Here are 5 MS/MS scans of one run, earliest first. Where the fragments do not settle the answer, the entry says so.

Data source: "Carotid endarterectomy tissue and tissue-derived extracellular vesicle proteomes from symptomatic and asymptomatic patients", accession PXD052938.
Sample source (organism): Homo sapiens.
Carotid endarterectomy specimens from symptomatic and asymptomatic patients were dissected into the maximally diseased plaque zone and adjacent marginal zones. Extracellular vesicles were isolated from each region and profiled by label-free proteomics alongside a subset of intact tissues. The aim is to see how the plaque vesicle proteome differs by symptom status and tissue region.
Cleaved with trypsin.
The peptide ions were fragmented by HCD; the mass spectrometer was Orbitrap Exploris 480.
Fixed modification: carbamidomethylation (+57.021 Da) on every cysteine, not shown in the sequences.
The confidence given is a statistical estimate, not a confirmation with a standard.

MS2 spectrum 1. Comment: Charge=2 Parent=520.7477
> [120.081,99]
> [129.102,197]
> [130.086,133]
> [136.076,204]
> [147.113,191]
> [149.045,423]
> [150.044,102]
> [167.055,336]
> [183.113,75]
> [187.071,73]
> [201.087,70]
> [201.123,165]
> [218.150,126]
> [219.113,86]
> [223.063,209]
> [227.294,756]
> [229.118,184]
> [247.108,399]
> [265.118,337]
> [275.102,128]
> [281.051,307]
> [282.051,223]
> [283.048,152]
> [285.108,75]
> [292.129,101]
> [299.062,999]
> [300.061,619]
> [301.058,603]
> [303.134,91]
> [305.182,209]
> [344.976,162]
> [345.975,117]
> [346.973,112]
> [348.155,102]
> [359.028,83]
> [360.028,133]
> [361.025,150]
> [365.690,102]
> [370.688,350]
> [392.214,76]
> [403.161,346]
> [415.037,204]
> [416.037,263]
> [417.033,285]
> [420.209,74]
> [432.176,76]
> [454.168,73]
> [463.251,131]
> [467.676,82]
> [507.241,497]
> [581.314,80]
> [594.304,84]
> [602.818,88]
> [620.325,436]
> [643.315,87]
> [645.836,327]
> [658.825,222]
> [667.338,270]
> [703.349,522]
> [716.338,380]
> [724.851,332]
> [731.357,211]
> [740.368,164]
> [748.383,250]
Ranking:
  EYQLSDSAK - 0.99
Theoretical neutral mass: 1039.4822 Da
Share of listed intensity explained: 25%
Fragment annotation:
> [120.081,99] ?
> [129.102,197] y1-H2O+
> [130.086,133] y1-NH3+
> [136.076,204] Imm-Y
> [147.113,191] y1+
> [149.045,423] ?
> [150.044,102] ?
> [167.055,336] ?
> [183.113,75] ?
> [187.071,73] ?
> [201.087,70] ?
> [201.123,165] y2-NH3+
> [218.150,126] y2+
> [219.113,86] ?
> [223.063,209] ?
> [227.294,756] ?
> [229.118,184] ?
> [247.108,399] ?
> [265.118,337] a2+
> [275.102,128] b2-H2O+
> [281.051,307] ?
> [282.051,223] ?
> [283.048,152] ?
> [285.108,75] ?
> [292.129,101] ?
> [299.062,999] ?
> [300.061,619] ?
> [301.058,603] ?
> [303.134,91] ?
> [305.182,209] y3+
> [344.976,162] ?
> [345.975,117] ?
> [346.973,112] ?
> [348.155,102] ?
> [359.028,83] ?
> [360.028,133] ?
> [361.025,150] ?
> [365.690,102] y7-H2O++
> [370.688,350] ?
> [392.214,76] ?
> [403.161,346] b3-H2O+
> [415.037,204] ?
> [416.037,263] ?
> [417.033,285] ?
> [420.209,74] y4+
> [432.176,76] ?
> [454.168,73] ?
> [463.251,131] ?
> [467.676,82] ?
> [507.241,497] y5+
> [581.314,80] ?
> [594.304,84] ?
> [602.818,88] ?
> [620.325,436] y6+
> [643.315,87] ?
> [645.836,327] ?
> [658.825,222] ?
> [667.338,270] ?
> [703.349,522] ?
> [716.338,380] ?
> [724.851,332] ?
> [731.357,211] y7-NH3+
> [740.368,164] ?
> [748.383,250] y7+

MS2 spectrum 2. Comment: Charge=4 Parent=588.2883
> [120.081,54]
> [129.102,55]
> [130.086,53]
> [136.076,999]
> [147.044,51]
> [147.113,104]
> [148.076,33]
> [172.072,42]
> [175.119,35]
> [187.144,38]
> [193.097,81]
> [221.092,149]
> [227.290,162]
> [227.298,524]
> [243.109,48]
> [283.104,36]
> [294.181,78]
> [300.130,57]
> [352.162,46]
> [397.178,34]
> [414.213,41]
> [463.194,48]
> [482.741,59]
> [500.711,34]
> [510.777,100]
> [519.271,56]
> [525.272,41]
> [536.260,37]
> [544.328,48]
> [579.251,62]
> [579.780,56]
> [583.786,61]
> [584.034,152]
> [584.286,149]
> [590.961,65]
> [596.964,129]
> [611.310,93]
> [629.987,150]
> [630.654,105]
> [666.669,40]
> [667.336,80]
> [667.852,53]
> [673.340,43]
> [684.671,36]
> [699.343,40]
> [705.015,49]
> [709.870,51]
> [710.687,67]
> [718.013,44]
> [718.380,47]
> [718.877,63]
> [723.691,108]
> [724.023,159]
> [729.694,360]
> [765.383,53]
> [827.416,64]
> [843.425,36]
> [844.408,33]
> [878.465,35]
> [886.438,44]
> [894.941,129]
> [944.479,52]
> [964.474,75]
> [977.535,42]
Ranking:
  YGNQVSEHTLGTVHTHSAHFK - 0.99
Theoretical neutral mass: 2349.1250 Da
Share of listed intensity explained: 59%
Protein's organism: Homo sapiens
Fragment annotation:
> [120.081,54] Imm-F
> [129.102,55] y1-H2O+
> [130.086,53] y1-NH3+
> [136.076,999] Imm-Y
> [147.044,51] ?
> [147.113,104] y1+
> [148.076,33] ?
> [172.072,42] GN internal
> [175.119,35] ?
> [187.144,38] ?
> [193.097,81] a2+
> [221.092,149] b2+
> [227.290,162] ?
> [227.298,524] ?
> [243.109,48] NQ internal
> [283.104,36] ?
> [294.181,78] y2+
> [300.130,57] GNQ internal
> [352.162,46] ?
> [397.178,34] ?
> [414.213,41] y7++
> [463.194,48] b4+
> [482.741,59] y8++
> [500.711,34] ?
> [510.777,100] ?
> [519.271,56] ?
> [525.272,41] ?
> [536.260,37] ?
> [544.328,48] ?
> [579.251,62] ?
> [579.780,56] ?
> [583.786,61] precursor-H2O++++
> [584.034,152] precursor-NH3++++
> [584.286,149] precursor-NH3++++ iso1
> [590.961,65] ?
> [596.964,129] y16+++
> [611.310,93] y11++
> [629.987,150] y17+++
> [630.654,105] ?
> [666.669,40] ?
> [667.336,80] ?
> [667.852,53] y12++
> [673.340,43] ?
> [684.671,36] ?
> [699.343,40] ?
> [705.015,49] ?
> [709.870,51] ?
> [710.687,67] y19+++
> [718.013,44] ?
> [718.380,47] y13++
> [718.877,63] y13++ iso1
> [723.691,108] ?
> [724.023,159] ?
> [729.694,360] y20+++
> [765.383,53] ?
> [827.416,64] y7+
> [843.425,36] ?
> [844.408,33] ?
> [878.465,35] ?
> [886.438,44] ?
> [894.941,129] y16++
> [944.479,52] y17++
> [964.474,75] y8+
> [977.535,42] ?

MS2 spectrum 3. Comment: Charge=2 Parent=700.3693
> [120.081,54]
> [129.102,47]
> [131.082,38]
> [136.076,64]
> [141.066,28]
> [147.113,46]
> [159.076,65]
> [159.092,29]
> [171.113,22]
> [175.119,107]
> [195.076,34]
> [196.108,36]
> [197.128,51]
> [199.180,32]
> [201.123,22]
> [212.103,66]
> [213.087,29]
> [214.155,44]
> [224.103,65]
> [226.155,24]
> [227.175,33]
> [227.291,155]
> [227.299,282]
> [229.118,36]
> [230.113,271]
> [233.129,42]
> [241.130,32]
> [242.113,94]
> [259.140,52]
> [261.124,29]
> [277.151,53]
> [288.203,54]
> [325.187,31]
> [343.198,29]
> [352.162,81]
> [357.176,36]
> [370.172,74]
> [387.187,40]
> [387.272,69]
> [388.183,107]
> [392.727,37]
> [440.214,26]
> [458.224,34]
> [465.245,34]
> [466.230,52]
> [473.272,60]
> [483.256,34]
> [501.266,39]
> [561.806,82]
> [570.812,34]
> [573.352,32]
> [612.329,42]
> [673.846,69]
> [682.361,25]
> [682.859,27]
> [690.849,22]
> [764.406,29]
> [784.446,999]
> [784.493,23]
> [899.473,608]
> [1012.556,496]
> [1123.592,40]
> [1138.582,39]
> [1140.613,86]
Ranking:
  GTTQIDPNWVIR - 0.99
Theoretical neutral mass: 1398.7256 Da
Share of listed intensity explained: 70%
Protein's organism: Homo sapiens
Fragment annotation:
> [120.081,54] ?
> [129.102,47] ?
> [131.082,38] a2+
> [136.076,64] ?
> [141.066,28] b2-H2O+
> [147.113,46] ?
> [159.076,65] b2+
> [159.092,29] Imm-W
> [171.113,22] ?
> [175.119,107] y1+
> [195.076,34] ?
> [196.108,36] ?
> [197.128,51] ?
> [199.180,32] ?
> [201.123,22] ID-CO internal
> [212.103,66] PN internal
> [213.087,29] DP internal
> [214.155,44] ?
> [224.103,65] ?
> [226.155,24] ?
> [227.175,33] ?
> [227.291,155] ?
> [227.299,282] ?
> [229.118,36] ID internal
> [230.113,271] TQ internal
> [233.129,42] ?
> [241.130,32] ?
> [242.113,94] b3-H2O+
> [259.140,52] ?
> [261.124,29] ?
> [277.151,53] ?
> [288.203,54] y2+
> [325.187,31] TQI-H2O internal
> [343.198,29] TQI internal
> [352.162,81] ?
> [357.176,36] QID internal
> [370.172,74] b4-H2O+
> [387.187,40] ?
> [387.272,69] y3+
> [388.183,107] b4+
> [392.727,37] y6++
> [440.214,26] IDPN internal
> [458.224,34] TQID internal
> [465.245,34] ?
> [466.230,52] ?
> [473.272,60] a5+
> [483.256,34] b5-H2O+
> [501.266,39] b5+
> [561.806,82] y9-H2O++
> [570.812,34] y9++
> [573.352,32] y4+
> [612.329,42] y10-H2O++
> [673.846,69] ?
> [682.361,25] ?
> [682.859,27] ?
> [690.849,22] ?
> [764.406,29] ?
> [784.446,999] y6+
> [784.493,23] ?
> [899.473,608] y7+
> [1012.556,496] y8+
> [1123.592,40] y9-NH3+
> [1138.582,39] ?
> [1140.613,86] y9+

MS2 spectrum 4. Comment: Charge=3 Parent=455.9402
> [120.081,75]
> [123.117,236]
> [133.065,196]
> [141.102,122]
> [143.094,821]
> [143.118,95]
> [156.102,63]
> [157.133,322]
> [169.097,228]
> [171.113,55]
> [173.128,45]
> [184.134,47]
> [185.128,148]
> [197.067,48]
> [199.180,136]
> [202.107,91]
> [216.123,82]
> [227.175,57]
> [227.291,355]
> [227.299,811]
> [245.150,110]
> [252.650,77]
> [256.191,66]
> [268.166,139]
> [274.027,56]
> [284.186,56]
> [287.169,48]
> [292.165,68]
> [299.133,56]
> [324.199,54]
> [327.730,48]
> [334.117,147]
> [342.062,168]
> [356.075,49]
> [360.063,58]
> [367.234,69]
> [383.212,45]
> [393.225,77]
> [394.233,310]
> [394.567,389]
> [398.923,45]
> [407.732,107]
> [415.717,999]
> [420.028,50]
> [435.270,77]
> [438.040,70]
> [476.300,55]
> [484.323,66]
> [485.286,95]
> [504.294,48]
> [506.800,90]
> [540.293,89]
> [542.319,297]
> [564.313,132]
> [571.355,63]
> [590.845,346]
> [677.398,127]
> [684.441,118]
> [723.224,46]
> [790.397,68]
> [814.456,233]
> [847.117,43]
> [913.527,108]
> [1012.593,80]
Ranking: not identified

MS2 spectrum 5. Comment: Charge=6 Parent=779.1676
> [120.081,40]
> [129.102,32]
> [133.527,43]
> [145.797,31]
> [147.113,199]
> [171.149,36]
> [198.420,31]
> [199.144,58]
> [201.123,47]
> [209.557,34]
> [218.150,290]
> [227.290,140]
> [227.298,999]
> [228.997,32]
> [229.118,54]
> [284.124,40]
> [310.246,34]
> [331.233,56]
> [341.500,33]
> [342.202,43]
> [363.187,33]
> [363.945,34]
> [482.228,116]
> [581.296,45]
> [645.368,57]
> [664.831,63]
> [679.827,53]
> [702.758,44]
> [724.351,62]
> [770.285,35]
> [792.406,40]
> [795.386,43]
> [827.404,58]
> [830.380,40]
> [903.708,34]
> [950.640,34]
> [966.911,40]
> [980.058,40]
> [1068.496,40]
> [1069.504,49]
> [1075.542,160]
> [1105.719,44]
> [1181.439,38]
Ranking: no reliable match